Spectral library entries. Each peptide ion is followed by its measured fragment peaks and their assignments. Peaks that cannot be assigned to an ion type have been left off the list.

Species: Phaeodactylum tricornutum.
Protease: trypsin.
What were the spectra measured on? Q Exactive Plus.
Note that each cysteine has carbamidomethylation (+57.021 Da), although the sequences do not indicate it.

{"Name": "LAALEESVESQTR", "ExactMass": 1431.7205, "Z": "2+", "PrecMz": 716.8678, "mz": [101.071,102.055,157.133,158.092,175.118,185.128,215.138,243.132,256.165,276.165,314.170,385.207,491.256,620.298,719.367,806.398,917.429,935.439,1046.473,1064.482,1177.566,1248.599], "ab": [19,8,53,8,33,100,13,17,88,9,12,11,31,38,25,59,10,66,13,82,30,22], "ann": ["immonium Q","immonium E","a2+","y1-NH3+","y1+","b2+","LE-CO internal","LE internal","b3+","y2+","ALE internal","AALE internal","y4+","y5+","y6+","y7+","y8-H2O+","y8+","y9-H2O+","y9+","y10+","y11+"]}
Certainty: 99%

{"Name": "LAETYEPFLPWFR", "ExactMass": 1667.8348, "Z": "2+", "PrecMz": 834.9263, "mz": [120.080,136.075,157.133,175.118,185.128,201.086,213.086,217.133,231.097,237.123,245.127,247.107,265.117,284.124,293.112,302.133,314.170,358.210,376.147,394.159,397.206,415.218,560.269,588.291,605.317,689.310,718.400,865.470,945.500,962.521,1073.557,1091.564,1254.627,1355.674,1484.716], "ab": [7,16,20,12,31,8,9,3,6,11,6,3,10,7,9,8,10,5,7,7,7,5,3,12,40,3,6,5,3,100,6,23,17,10,3], "ann": ["immonium F","immonium Y","a2+","y1+","b2+","AE internal","ET-H2O internal","PF-CO internal","ET internal","TY-CO internal","PF internal","TY-H2O internal","TY internal","AET-H2O internal","YE internal","AET internal","b3+","PFL internal","ETY-H2O internal","ETY internal","b4-H2O+","b4+","b5-H2O+","y4-NH3+","y4+","b6-H2O+","y5+","y6+","y7-NH3+","y7+","y8-H2O+","y8+","y9+","y10+","y11+"]}
Certainty: 99%

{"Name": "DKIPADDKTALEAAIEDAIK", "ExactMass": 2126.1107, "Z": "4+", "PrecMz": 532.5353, "mz": [147.112,157.133,185.128,226.118,244.128,260.196,316.112,331.234,339.202,357.212,429.194,446.261,528.268,557.291,575.302,688.384,759.419], "ab": [49,29,18,51,76,34,38,19,46,93,29,35,22,21,100,64,34], "ann": ["y1+","AL-CO internal","AL internal","b2-H2O+","b2+","y2+","EDA internal","y3+","b3-H2O+","b3+","AIED internal","y4+","b10++","y5-H2O+","y5+","y6+","y7+"]}
Certainty: 99%